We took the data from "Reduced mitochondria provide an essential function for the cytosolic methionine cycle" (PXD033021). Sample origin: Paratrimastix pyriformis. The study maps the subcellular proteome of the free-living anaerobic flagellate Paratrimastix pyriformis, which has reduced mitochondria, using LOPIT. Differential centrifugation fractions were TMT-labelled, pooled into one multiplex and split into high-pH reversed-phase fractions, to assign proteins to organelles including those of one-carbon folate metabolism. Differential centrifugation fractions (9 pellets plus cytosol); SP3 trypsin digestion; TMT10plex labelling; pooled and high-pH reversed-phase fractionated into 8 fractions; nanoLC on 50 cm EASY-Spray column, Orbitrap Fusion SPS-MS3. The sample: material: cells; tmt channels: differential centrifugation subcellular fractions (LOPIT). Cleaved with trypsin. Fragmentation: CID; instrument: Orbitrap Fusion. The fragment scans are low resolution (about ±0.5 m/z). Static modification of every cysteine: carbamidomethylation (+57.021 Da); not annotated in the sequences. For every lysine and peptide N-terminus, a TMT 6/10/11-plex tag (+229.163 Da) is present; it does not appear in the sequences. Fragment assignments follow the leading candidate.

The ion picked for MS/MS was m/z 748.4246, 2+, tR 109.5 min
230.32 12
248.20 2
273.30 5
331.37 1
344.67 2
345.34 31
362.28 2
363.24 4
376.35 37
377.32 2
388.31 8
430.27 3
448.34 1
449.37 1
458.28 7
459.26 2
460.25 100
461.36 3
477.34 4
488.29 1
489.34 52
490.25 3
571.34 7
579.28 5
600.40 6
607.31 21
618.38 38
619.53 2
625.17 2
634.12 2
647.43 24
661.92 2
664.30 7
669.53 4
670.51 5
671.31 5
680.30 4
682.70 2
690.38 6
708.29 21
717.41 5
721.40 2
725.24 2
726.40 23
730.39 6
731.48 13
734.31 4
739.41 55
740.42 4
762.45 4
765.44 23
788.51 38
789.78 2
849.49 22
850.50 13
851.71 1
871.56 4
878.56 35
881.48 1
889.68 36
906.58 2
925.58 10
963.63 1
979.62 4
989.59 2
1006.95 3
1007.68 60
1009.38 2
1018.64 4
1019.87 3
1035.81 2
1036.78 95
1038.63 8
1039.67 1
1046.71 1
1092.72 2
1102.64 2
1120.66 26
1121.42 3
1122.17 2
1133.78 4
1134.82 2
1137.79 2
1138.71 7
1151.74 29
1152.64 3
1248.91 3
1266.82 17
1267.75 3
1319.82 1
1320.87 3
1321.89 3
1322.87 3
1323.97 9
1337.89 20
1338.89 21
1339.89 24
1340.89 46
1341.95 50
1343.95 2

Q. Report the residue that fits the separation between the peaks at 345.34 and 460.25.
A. Difference 114.91, in line with aspartate (D) (residue mass 115.03).

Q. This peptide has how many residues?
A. Residue count: 9.

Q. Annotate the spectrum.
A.
ion	m/z
b1	345.34
y1	376.35
y1 M+1	377.32
b2	460.25
b2 M+1	461.36
y2	489.34
y2 M+1	490.25
a3	579.28
y3-H2O	600.40
b3	607.31
y3	618.38
y3 M+1	619.53
b4-H2O	690.38
b4	708.29
y4	731.48
p-H2O++	739.41
b5	765.44
y5	788.51
y6-H2O	871.56
b6	878.56
y6	889.68
b7-H2O	989.59
b7	1007.68
y7-H2O	1018.64
y7	1036.78
b8	1120.66
y8-H2O	1133.78
y8	1151.74
y8 M+1	1152.64

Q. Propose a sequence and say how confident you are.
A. DDFTGIELK, probability 99%